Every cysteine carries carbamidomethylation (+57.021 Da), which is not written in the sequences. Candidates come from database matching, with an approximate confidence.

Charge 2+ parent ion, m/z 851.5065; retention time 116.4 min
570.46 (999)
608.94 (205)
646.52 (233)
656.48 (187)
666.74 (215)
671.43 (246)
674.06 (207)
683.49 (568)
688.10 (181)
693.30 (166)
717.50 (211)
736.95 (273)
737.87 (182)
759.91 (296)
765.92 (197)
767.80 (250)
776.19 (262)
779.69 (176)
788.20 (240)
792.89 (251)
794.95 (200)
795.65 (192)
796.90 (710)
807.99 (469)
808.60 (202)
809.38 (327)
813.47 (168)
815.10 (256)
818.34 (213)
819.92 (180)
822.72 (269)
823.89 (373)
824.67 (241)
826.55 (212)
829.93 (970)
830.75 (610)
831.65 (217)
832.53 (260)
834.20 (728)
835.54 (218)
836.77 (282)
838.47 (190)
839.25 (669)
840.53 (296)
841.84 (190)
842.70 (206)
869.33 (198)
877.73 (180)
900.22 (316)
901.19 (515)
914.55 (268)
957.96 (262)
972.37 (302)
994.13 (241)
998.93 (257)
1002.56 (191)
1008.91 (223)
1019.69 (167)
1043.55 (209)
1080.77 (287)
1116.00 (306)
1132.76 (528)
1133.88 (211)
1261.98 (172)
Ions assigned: 570.46 y5, 683.49 y6, 688.10 y11++, 842.70 parent-H2O++, 1019.69 b8, 1132.76 b9, 1133.88 b9 isotope, 1261.98 y10
Best match: NVNIFK(carb)FIIPNIVK, probability 85%
Monoisotopic mass: 1700.9978 Da
Error: +0.4 ppm
Matched intensity: 16%
Bond coverage: 4 of 13
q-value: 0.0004
Protein's organism: Mus musculus
Precursor neutral mass: 1700.998 Da
Residues the ladder does not order: N1-N3, F5-I8, P10-K14

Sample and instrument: The sample derives from Mus musculus. Recorded for this sample: strain: C57BL/6J; material: soleus muscle; treatment: hypergravity. The digesting enzyme was trypsin. Spectra from LTQ Orbitrap Elite. Fragments were measured at unit resolution, so match them within 0.5 m/z.